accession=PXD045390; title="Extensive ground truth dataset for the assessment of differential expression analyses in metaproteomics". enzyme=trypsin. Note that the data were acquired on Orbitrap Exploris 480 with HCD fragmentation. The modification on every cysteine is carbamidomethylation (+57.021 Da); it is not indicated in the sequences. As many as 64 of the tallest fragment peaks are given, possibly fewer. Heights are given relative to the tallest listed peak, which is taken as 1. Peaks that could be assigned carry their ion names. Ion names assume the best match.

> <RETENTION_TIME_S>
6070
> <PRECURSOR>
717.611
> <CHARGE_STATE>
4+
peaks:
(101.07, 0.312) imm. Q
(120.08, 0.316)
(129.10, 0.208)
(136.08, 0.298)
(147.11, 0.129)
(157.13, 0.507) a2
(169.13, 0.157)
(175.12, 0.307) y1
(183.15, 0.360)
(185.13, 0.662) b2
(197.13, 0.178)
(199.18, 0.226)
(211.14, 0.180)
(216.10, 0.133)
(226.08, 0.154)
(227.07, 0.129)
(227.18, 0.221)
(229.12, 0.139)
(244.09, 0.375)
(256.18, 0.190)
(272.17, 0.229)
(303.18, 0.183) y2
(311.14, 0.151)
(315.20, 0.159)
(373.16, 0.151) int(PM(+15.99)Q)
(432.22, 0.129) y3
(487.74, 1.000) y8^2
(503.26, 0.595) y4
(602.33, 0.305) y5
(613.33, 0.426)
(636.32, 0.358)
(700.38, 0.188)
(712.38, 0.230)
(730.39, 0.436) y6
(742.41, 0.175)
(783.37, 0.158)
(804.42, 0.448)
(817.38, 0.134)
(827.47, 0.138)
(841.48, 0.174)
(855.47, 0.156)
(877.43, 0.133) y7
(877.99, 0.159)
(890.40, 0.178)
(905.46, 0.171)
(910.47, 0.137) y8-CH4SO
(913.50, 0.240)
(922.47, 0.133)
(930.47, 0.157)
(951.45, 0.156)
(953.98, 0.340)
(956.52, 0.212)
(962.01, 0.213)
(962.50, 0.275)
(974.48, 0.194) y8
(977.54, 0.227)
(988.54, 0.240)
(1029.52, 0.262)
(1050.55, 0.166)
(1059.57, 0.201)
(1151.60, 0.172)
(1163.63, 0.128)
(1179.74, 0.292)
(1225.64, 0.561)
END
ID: ALIDQGVDILTQHTDTTAPM(+15.99)QVAEQR
How sure: 90%
Also possible: -
PTMs: oxidation on M20
Elemental formula: C120H199N35O44S
Calculated monoisotopic mass: 2866.4131 Da
Backbone bonds with an ion: 9 of 25
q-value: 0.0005